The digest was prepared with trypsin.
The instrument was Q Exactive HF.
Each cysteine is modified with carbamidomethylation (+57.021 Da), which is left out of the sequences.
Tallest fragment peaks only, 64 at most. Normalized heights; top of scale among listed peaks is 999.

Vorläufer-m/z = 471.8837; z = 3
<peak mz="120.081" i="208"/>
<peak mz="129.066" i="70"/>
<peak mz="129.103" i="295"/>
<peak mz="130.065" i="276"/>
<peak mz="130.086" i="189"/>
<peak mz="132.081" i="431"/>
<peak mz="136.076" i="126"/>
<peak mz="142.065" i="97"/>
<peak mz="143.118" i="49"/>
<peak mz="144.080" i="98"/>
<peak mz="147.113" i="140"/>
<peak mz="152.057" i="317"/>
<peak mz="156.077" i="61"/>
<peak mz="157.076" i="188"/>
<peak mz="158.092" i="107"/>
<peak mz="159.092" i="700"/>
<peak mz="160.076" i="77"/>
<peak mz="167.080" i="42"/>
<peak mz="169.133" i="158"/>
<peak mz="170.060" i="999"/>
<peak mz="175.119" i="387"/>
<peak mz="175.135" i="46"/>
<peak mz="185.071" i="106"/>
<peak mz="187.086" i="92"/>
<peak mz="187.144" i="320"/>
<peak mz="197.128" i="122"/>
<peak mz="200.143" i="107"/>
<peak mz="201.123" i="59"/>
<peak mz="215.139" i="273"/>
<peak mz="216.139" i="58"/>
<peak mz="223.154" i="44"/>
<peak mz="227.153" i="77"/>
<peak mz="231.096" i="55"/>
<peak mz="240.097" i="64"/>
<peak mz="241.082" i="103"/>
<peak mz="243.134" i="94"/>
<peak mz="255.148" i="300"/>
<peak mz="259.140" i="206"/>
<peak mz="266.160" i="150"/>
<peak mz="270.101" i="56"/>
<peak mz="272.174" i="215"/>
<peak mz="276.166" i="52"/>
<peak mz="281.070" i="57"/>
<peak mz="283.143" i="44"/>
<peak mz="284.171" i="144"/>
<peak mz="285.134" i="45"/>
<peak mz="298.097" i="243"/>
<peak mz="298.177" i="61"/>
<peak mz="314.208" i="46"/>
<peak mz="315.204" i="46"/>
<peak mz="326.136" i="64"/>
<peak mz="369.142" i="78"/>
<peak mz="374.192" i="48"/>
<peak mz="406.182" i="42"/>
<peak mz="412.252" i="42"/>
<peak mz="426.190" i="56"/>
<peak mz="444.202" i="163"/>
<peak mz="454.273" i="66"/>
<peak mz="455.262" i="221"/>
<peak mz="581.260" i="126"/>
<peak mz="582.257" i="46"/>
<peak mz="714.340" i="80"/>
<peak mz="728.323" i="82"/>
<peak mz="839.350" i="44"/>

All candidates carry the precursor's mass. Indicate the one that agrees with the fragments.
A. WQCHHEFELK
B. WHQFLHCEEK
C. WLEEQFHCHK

Answer: C
Count the b and y ions that match: 1 for A, 1 for B and 5 for C.

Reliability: 99%
Assignments: y1 (147.113), y2 (284.171), y3 (444.202), y4 (581.260), y5 (728.323), y1-H2O (129.103), y1-NH3 (130.086), y2-H2O (266.160), y3-H2O (426.190), a2 (272.174), Imm-F (120.081), Imm-W (159.092)